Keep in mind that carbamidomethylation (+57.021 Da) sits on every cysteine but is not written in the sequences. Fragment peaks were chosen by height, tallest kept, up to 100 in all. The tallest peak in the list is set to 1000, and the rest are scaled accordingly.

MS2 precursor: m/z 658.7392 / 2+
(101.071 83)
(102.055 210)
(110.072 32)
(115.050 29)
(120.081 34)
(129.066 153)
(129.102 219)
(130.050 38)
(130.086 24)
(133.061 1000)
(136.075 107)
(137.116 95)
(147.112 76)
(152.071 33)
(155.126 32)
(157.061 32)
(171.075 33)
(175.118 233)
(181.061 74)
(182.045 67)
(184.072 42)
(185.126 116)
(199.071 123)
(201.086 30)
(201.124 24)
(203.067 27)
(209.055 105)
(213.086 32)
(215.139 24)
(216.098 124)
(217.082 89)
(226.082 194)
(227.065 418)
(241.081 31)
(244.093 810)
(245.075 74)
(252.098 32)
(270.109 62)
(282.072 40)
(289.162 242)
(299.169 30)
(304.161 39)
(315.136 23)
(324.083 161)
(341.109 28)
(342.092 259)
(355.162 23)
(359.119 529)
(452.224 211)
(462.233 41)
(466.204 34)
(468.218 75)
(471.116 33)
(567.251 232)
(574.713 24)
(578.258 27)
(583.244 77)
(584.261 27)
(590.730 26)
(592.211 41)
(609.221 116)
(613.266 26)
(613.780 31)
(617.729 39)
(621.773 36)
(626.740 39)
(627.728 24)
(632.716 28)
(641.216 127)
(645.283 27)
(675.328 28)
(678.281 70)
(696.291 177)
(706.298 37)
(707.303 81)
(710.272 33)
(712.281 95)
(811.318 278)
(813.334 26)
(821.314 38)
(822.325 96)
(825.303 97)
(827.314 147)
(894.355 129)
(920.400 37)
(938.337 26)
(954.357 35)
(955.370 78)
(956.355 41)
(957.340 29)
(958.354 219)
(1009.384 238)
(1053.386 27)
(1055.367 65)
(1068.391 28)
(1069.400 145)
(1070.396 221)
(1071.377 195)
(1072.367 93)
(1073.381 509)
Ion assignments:
y1 +R 175.118
y2 +N 289.162
y3 +Y 452.224
y4 +D 567.251
y5 +E 696.291
y6 +D 811.318
y7 +M[+15.9949] 958.354
y8 +D 1073.381
b2 +DQ 244.093
b3 +D 359.119
y5-18 678.281
y7-64 894.355
y8-64 1009.384
y8-18 1055.367
b2-18 226.082
b2-17 227.065
b3-18 341.109
b3-17 342.092
a2 216.098
precursor-64(2+) 626.740
DE-28 internal 217.082
DE internal 245.075
imm. Q 101.071
imm. E 102.055
imm. Y 136.075
Shortlist:
- DQDM[+15.9949]DEDYNR (confidence 0.99)
Modifications: oxidation on M4 | Molecular formula: C50H73N15O25S | Theoretical neutral mass: 1315.4623 Da | Error: +1.2 ppm | Matched intensity: 51% | Cleavages seen: 8 of 9 | Protein match: YLP motif-containing protein 1 (YLPM1, P49750) | Position in protein: 1271-1280 | Neutral mass: 1315.464 Da | Order not fixed by the main ion series: D1-Q2

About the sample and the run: Species of origin: Homo sapiens. Experimental condition: material: prostate tissue (FFPE radical prostatectomy); extract: whole cell protein extract, SAX fractionated; method: Super-SILAC spike-in reference, Q Exactive. Digestion protease: trypsin. Fragmented using HCD.